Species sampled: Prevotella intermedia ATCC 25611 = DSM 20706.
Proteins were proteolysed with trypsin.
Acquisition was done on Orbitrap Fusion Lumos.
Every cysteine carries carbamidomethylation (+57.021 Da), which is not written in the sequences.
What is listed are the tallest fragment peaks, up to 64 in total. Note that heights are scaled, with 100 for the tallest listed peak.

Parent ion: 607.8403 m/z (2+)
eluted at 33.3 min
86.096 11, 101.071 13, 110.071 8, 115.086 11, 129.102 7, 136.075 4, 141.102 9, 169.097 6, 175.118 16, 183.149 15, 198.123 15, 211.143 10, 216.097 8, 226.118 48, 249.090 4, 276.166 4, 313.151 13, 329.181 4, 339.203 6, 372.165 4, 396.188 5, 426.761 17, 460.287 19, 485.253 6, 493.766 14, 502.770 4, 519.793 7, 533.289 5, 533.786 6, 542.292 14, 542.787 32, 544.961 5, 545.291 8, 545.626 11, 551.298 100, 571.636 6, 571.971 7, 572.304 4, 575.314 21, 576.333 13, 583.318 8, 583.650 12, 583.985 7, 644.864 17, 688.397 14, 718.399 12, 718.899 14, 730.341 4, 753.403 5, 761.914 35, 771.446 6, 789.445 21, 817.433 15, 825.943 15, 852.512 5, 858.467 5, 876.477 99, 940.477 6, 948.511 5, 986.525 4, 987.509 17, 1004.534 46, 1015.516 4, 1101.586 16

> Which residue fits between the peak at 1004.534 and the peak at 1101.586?
Taking the difference yields 97.052, in agreement with proline (P), residue mass 97.053.

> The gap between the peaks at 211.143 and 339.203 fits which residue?
Peak-to-peak difference 128.060; matches glutamine (Q), residue mass 128.059.

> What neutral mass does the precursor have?
Using (m/z − 1.00728) × 2, the mass is 1213.666 Da.

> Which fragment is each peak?
y1 +R (175.118), y2 +T (276.166), y4 +AI (460.287), y5 +D (575.314), y6 +I (688.397), y7 +T (789.445), y8 +S (876.477), y9 +Q (1004.534), y9++ (502.770), y10 +P (1101.586), y10++ (551.298), b2 +IP (211.143), b3 +Q (339.203), y8-H2O (858.467), y9-H2O (986.525), y9-NH3 (987.509), y9-H2O++ (493.766), y10-H2O++ (542.292), y10-NH3++ (542.787), a2 (183.149), int PQ-CO (198.123), int QS (216.097), int PQ (226.118), int PQS (313.151), imm(L/I) (86.096), imm(Q) (101.071)

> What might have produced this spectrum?
IPQSTIDAITR (near certain)

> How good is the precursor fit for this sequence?
A theoretical m/z of 607.8406 puts the error at -0.5 ppm.

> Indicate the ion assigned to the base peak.
The ion at m/z 551.298 is y10++, corresponding to the last 10 residues (PQSTIDAITR), charge 2+.